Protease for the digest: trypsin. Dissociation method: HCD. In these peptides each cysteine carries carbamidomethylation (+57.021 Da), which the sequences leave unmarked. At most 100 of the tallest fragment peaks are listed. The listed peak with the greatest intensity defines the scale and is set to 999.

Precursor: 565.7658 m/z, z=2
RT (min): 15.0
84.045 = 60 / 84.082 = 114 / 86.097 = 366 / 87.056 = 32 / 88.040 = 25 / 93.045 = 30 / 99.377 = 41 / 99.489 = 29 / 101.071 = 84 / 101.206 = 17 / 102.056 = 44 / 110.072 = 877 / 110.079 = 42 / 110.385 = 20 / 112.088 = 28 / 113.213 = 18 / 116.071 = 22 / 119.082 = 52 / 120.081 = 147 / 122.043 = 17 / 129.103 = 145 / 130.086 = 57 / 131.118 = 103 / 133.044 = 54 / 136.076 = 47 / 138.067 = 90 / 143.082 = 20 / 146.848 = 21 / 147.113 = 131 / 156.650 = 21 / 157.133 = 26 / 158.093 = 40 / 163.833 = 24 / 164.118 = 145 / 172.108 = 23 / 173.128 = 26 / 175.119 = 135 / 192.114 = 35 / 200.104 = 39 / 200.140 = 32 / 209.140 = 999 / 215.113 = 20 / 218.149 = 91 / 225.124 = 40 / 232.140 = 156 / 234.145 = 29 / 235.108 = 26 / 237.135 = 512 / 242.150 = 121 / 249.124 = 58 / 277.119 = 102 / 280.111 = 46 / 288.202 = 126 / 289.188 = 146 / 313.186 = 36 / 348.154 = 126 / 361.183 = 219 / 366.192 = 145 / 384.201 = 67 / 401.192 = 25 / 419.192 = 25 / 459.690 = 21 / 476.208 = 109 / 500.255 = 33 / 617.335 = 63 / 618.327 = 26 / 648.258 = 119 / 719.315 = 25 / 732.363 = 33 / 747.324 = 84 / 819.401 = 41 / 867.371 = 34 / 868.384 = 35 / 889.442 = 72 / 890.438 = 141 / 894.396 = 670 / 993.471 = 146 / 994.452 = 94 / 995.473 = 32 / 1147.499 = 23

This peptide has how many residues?
It contains 10 residues.

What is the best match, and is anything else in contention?
1. HVFVGDDEGR | 0.99

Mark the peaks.
imm(E-H2O) at 84.045 | imm(D) at 88.040 | imm(E) at 102.056 | imm(H) at 110.072 | imm(R-NH3) at 112.088 | imm(F) at 120.081 | y(1)-NH3+ at 158.093 | y(1)+ at 175.119 | a(2)+ at 209.140 | y(2)-NH3+ at 215.113 | y(2)+ at 232.140 | b(2)+ at 237.135 | y(3)+ at 361.183 | b(3)-H2O+ at 366.192 | b(3)+ at 384.201 | internal FVGD at 419.192 | y(4)+ at 476.208 | y(6)+ at 648.258 | y(7)+ at 747.324 | y(8)+ at 894.396 | y(9)+ at 993.471

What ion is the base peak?
Peak m/z 209.140 -> a(2)+: the first 2 residues (HV), charge 1+, minus CO.

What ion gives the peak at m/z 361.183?
m/z 361.183 corresponds to y(3)+, i.e. the last 3 residues (EGR), charge 1+.

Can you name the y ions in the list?
y1, y2, y3, y4, y6, y7, y8 and y9.

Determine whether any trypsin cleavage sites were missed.
No, none.